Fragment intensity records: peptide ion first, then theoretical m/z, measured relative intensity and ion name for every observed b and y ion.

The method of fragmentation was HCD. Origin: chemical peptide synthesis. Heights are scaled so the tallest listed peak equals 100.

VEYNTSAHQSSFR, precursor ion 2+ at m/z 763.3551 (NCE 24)
175.119=5 [y1]
229.118=21 [b2]
322.187=2 [y2]
392.182=5 [b3]
409.219=6 [y3]
496.251=14 [y4]
506.225=4 [b4]
510.746=6 [y9^2+]
559.249=3 [b10^2+]
567.768=19 [y10^2+]
607.272=6 [b5]
624.310=19 [y5]
649.300=100 [y11^2+]
676.299=4 [b12^2+]
694.304=2 [b6]
713.821=23 [y12^2+]
761.369=34 [y6]
765.341=3 [b7]
832.406=17 [y7]
902.400=11 [b8]
919.438=34 [y8]
1020.486=24 [y9]
1030.459=9 [b9]
1117.491=6 [b10]
1134.529=15 [y10]
1297.592=16 [y11]
1351.591=2 [b12]

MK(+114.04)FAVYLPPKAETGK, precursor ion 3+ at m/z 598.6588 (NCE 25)
147.113=7 [y1]
204.134=3 [y2]
305.182=7 [y3]
365.708=3 [y7^2+]
374.186=16 [b2]
414.235=100 [y8^2+]
427.715=7 [b6^2+]
470.777=6 [y9^2+]
484.257=2 [b7^2+]
505.262=2 [y5]
521.254=5 [b3]
532.784=2 [b8^2+]
552.308=4 [y10^2+]
592.291=5 [b4]
601.843=5 [y11^2+]
633.357=3 [y6]
637.361=11 [y12^2+]
691.360=22 [b5]
710.895=61 [y13^2+]
730.409=29 [y7]
745.397=6 [b12^2+]
824.432=4 [b14^2+]
827.462=93 [y8]
831.964=12 [y14^2+]
854.423=52 [b6]
940.546=9 [y9]
967.507=33 [b7]
1103.609=4 [y10]

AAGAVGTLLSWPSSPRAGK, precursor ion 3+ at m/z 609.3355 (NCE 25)
143.081=14 [b2]
147.113=3 [y1]
200.103=15 [b3]
271.140=26 [b4]
370.208=15 [b5]
400.225=15 [y8^2+]
427.230=2 [b6]
493.264=4 [y9^2+]
528.278=2 [b7]
528.325=4 [y5]
536.780=5 [y10^2+]
593.322=11 [y11^2+]
615.357=2 [y6]
649.864=7 [y12^2+]
700.388=11 [y13^2+]
702.389=4 [y7]
728.899=100 [y14^2+]
778.433=63 [y15^2+]
799.442=49 [y8]
813.952=11 [y16^2+]
841.478=3 [b10]
842.462=87 [y17^2+]
877.981=6 [y18^2+]
985.521=7 [y9]
1072.553=14 [y10]
1185.637=4 [y11]

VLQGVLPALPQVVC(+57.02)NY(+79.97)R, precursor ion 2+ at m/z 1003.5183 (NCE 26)
175.119=2 [y1]
213.160=3 [b2]
341.218=3 [b3]
398.240=11 [b4]
497.308=24 [b5]
558.239=3 [y8^2+]
610.392=21 [b6]
692.222=3 [y4]
698.826=11 [y11^2+]
755.368=12 [y12^2+]
778.482=8 [b8]
791.291=2 [y5]
833.413=2 [y14^2+]
890.359=2 [y6]
891.566=14 [b9]
897.442=3 [y15^2+]
1115.470=57 [y8]
1228.554=10 [y9]
1396.644=100 [y11]
1509.728=18 [y12]
1665.818=3 [y14]